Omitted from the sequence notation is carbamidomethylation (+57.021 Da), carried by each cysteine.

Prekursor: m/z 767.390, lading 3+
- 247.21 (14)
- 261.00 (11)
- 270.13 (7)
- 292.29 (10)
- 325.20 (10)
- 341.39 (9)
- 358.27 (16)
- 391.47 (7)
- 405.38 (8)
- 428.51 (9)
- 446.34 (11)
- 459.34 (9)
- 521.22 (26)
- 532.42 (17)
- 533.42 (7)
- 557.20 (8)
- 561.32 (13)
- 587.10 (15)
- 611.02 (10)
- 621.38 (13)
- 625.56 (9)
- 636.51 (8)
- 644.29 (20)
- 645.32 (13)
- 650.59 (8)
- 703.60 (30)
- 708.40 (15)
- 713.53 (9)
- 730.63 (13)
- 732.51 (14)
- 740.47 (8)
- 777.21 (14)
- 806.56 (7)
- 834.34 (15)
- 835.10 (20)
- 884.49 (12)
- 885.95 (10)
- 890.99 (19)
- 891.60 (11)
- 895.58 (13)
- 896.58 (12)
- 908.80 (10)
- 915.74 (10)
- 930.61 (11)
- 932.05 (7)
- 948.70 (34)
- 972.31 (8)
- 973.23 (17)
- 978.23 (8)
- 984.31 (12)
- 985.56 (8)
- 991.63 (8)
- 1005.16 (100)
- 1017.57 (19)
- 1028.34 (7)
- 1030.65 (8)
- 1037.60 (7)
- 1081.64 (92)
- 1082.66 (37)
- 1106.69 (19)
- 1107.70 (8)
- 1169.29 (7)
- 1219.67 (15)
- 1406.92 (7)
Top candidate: YKLDLDFPNLPYLM[+15.9949]DGKNK
Assignment confidence: 99%
Molecular formula: C106H162N24O31S; Monoisotopic mass: 2299.1559 Da; Intensity explained: 50%; Bond coverage: 12 of 18; Precursor neutral mass: 2299.148 Da; Residues the ladder does not order: Y1-K2, P8-N9, P11-Y12, G16-K19
Assignments: 292.29 = b2+; 405.38 = b3+; 446.34 = y4+; 532.42 = y9-H2O++; 561.32 = y5+; 703.60 = y12++; 708.40 = y6+; 740.47 = b12++; 777.21 = y13++; 834.34 = y14++; 890.99 = y15++; 895.58 = b7+; 948.70 = y16++; 1005.16 = y17++; 1081.64 = y9+; 1082.66 = y9+ 13C; 1106.69 = b9+; 1107.70 = b9+ 13C; 1219.67 = b10+

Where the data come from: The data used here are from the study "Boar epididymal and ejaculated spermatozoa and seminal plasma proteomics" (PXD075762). Taxon: Sus scrofa domesticus. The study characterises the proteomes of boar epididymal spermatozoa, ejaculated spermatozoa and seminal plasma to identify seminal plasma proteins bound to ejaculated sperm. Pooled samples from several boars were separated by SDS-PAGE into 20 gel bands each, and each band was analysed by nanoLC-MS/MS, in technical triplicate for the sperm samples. The sample: strain: Pietrain; material: epididymal spermatozoa; health: mature fertile; fraction: gel band 14; extract: SDS extraction, SDS-PAGE in-gel tryptic digest. The enzyme used for digestion was trypsin. Instrument: LTQ Orbitrap Velos (fragmentation by CID). Expect fragment mass errors of up to 0.5 m/z.